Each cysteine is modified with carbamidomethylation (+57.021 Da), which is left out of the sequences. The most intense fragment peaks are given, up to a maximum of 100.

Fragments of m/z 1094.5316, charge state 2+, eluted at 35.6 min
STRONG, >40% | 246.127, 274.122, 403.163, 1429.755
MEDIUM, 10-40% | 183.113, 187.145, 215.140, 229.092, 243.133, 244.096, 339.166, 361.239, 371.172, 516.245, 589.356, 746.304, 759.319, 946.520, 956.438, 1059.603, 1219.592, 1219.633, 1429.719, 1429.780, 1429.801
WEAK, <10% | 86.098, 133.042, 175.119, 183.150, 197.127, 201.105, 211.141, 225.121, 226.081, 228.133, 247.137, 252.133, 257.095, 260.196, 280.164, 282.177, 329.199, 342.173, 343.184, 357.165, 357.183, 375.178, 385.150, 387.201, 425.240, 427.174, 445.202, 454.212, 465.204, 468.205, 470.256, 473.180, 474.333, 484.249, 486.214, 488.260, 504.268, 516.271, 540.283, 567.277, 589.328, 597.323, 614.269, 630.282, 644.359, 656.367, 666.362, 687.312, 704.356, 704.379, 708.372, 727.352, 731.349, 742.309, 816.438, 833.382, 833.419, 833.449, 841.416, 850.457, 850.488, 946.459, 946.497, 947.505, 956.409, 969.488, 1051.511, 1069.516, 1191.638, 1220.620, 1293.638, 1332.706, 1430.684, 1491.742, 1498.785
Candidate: CIELNEPICILEDDITLK - secure, 99%
Modifications: only the fixed ones
Formula: C94H158N22O33S2
Theoretical neutral mass: 2187.0803 Da
Intensity explained: 50%
Bond coverage: 15 of 17
Order not shown by the fragments: C1-I2, L17-K18
Fragment annotation:
  86.098 Imm-L/I
  133.042 a1
  183.150 internal PI-CO
  187.145 internal IT-CO
  197.127 internal IT-H2O
  211.141 internal PI
  215.140 internal IT
  225.121 internal IE-H2O
  228.133 internal LN
  243.133 internal IE
  246.127 a2
  260.196 y2
  274.122 b2
  361.239 y3
  371.172 internal PIC
  385.150 b3-H2O
  403.163 b3
  470.256 internal IELN
  474.333 y4
  516.245 b4
  589.356 y5
  630.282 b5
  704.379 y6
  742.309 b6-NH3
  759.319 b6
  833.419 y7
  946.520 y8
  969.488 b8
  1059.603 y9
  1219.633 y10
  1332.706 y11
  1429.755 y12

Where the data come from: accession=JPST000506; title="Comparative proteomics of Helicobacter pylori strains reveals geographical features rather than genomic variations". Recorded for this sample: organism: Helicobacter pylori. Protein cleavage by trypsin.